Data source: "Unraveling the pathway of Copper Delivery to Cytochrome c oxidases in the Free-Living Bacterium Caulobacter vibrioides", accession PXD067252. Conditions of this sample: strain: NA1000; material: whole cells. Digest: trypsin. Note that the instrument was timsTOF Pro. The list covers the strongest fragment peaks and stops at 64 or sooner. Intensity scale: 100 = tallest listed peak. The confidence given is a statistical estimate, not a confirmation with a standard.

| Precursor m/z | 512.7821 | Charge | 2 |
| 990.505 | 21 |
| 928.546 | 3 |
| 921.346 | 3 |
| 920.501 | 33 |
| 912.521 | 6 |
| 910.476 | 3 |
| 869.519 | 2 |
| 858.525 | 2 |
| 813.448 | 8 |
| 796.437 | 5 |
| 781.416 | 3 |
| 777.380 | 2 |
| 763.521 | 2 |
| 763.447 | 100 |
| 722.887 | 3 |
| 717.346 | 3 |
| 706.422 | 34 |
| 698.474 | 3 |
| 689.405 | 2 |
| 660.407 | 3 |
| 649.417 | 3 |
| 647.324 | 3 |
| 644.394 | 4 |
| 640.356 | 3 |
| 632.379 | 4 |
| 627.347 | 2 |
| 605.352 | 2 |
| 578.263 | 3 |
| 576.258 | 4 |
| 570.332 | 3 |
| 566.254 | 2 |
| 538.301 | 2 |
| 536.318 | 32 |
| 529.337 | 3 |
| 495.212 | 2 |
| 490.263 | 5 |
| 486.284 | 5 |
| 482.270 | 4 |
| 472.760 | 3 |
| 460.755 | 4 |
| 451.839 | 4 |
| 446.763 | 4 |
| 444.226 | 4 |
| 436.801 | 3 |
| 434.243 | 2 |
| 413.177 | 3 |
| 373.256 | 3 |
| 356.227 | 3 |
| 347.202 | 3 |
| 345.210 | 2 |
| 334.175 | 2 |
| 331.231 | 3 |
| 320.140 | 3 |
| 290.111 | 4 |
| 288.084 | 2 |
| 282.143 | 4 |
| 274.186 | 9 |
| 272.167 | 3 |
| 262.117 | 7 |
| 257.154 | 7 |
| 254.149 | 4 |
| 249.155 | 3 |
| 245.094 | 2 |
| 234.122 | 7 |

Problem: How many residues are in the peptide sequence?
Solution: 9 residues.

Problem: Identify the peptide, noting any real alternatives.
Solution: NFGGIYVVR, probability 99%

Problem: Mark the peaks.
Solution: {"763.447": "y(7)", "706.422": "y(6)", "536.318": "y(4)", "274.186": "y(2)", "234.122": "a(2)", "262.117": "b(2)", "632.379": "y(5)-NH3", "373.256": "y(3)", "356.227": "y(3)-NH3", "334.175": "internal GIY", "245.094": "b(2)-NH3", "689.405": "y(6)-NH3"}

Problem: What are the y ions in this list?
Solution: y2, y3, y4, y6 and y7.

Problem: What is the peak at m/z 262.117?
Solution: The m/z 262.117 peak is b(2), meaning the first 2 residues (NF), charge 1+.

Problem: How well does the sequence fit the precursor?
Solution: A theoretical m/z of 512.7824 puts the error at -0.5 ppm.